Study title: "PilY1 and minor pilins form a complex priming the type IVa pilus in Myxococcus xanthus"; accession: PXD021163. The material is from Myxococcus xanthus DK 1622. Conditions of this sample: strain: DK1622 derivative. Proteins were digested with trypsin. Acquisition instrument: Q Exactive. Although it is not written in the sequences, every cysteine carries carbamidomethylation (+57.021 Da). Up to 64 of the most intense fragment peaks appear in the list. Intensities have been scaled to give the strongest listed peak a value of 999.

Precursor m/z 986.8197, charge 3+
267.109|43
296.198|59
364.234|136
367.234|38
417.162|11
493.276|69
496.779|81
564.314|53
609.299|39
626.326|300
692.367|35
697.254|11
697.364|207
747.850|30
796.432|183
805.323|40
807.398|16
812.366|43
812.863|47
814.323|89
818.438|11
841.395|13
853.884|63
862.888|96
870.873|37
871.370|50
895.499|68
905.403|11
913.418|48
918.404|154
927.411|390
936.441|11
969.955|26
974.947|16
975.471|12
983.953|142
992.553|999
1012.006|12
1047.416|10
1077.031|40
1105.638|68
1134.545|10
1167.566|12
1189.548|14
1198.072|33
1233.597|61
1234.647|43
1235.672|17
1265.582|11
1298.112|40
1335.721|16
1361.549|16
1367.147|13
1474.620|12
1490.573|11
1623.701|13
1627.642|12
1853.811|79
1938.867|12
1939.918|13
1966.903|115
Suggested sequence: LLHEAQDEGRDTEETEIPVVAPPQER
Assignment confidence: confident
PTMs: none
Elemental formula: C125H200N36O47
Calculated mass: 2957.4367 Da
Backbone bonds with an ion: 15 of 25
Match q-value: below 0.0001
Measured neutral mass: 2957.437 Da
Fragment annotation: internal-HE at 267.11 | internal-PVV at 296.20 | b(3) at 364.23 | internal-PVVA at 367.23 | b(4) at 493.28 | y(9)^2 at 496.78 | b(5) at 564.31 | y(5)-NH3 at 609.30 | y(5) at 626.33 | b(6) at 692.37 | y(6) at 697.36 | b(13)^2 at 747.85 | y(7) at 796.43 | b(7) at 807.40 | b(14)^2 at 812.37 | b(14)^2 13C at 812.86 | b(15)-H2O^2 at 853.88 | b(15)^2 at 862.89 | y(8) at 895.50 | b(16)-H2O^2 at 918.40 | b(16)^2 at 927.41 | b(8) at 936.44 | b(17)-H2O^2 at 974.95 | b(17)^2 at 983.95 | y(9) at 992.55 | y(18)^2 at 1012.01 | y(10) at 1105.64 | y(21)-NH3^2 at 1189.55 | y(21)^2 at 1198.07 | y(22)^2 at 1233.60 | y(23)^2 at 1298.11 | y(12) at 1335.72 | b(16) at 1853.81 | b(17) at 1966.90